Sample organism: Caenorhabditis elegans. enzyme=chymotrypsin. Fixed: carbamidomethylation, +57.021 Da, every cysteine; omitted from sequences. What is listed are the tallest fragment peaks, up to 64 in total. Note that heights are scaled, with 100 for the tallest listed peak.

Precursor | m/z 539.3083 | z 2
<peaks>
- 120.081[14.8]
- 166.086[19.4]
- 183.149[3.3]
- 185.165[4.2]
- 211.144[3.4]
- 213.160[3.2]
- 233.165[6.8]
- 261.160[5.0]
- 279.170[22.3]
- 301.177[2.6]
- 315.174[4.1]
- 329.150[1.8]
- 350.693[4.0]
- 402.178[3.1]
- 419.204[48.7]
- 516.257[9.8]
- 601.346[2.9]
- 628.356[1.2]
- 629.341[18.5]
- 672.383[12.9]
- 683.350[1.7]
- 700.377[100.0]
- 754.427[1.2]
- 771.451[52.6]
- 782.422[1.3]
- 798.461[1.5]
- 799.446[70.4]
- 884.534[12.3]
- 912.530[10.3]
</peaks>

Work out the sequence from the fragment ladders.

A precursor at m/z 539.3083 with charge 2+ means a neutral mass of 1076.602 Da.

b series, read from the N-terminus, beginning at a proton (1.007):
b(n) 419.204: +418.197 = a gap, left open
b(n) 516.257: +97.053 = P
b(n) 629.341: +113.084 = L/I
b(n) 700.377: +71.036 = A
b(n) 799.446: +99.069 = V
b(n) 912.530: +113.084 = L/I
Taking water and the last b ion from MH+ leaves 147.07 = F

Partial sequence: <418.197>PLAVLF. Leu and Ile weigh the same, so both are written L.

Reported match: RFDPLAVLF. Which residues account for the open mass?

418.197 = RFD (calculated 418.196)
Whole peptide: calculated 1076.602 Da, measured 1076.602.

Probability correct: 99%
Explained peaks: 120.081 imm. F, 166.086 y1, 183.149 internal PL-CO, 185.165 internal VL-CO, 211.144 internal PL, 213.160 internal VL, 261.160 y2-H2O, 279.170 y2, 315.174 b5^2+, 350.693 b6^2+, 402.178 b3-NH3, 419.204 b3, 516.257 b4, 601.346 a5, 629.341 b5, 672.383 a6, 683.350 b6-NH3, 700.377 b6, 771.451 a7, 782.422 b7-NH3, 799.446 b7, 884.534 a8, 912.530 b8